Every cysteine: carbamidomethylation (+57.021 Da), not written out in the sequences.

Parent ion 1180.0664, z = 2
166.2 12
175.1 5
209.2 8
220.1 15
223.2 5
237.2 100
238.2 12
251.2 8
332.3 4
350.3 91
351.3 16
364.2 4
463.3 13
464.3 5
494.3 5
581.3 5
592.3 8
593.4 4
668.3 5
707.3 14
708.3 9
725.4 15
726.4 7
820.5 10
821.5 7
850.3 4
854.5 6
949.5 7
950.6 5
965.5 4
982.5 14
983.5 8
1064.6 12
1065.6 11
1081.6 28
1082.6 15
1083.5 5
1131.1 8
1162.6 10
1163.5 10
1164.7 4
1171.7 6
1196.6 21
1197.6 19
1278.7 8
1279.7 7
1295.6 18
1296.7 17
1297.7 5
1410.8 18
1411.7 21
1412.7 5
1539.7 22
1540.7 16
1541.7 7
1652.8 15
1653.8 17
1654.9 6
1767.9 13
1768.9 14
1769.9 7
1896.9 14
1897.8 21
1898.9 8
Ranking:
1) VHIIEDLEDVDVQEGSSATFR	0.90
Calculated monoisotopic mass: 2358.1339 Da
Matched intensity: 79%
Backbone bonds with an ion: 17 of 20
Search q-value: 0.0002
Protein match: Obscurin (OBSCN, Q5VST9)
Position in protein: 3005-3025
Annotation:
y1+: 175.1
a2+: 209.2
b2-NH3+: 220.1
b2+: 237.2
b3-H2O+: 332.3
b3+: 350.3
b3+ iso1: 351.3
b4+: 463.3
b4+ iso1: 464.3
y4+: 494.3
y5+: 581.3
b5+: 592.3
b5+ iso1: 593.4
y6+: 668.3
b6+ or y7-H2O+: 707.3
y7+: 725.4
y7+ iso1: 726.4
b7+: 820.5
y8+: 854.5
b8+: 949.5
b8+ iso1: 950.6
y9-NH3+: 965.5
y9+: 982.5
y9+ iso1: 983.5
b9+: 1064.6
y10+: 1081.6
y10+ iso1: 1082.6
b10+: 1163.5
b10+ iso1: 1164.7
y11+: 1196.6
y11+ iso1: 1197.6
b11+: 1278.7
b11+ iso1: 1279.7
y12+: 1295.6
y12+ iso1: 1296.7
y13+: 1410.8
y14+: 1539.7
y14+ iso1: 1540.7
y15+: 1652.8
y15+ iso1: 1653.8
y16+: 1767.9
y16+ iso1: 1768.9
y17+: 1896.9

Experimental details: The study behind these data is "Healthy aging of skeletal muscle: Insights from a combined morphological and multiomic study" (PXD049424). Sample species: Homo sapiens. Sample conditions: material: skeletal muscle biopsy; clinical group: healthy (no neuromuscular disorder); extract: whole tissue protein lysate, tryptic digest. Cleaved with trypsin. Acquisition details: instrument Orbitrap Fusion Lumos, fragmentation HCD. Fragment masses are of low resolution, good to about 0.5 m/z.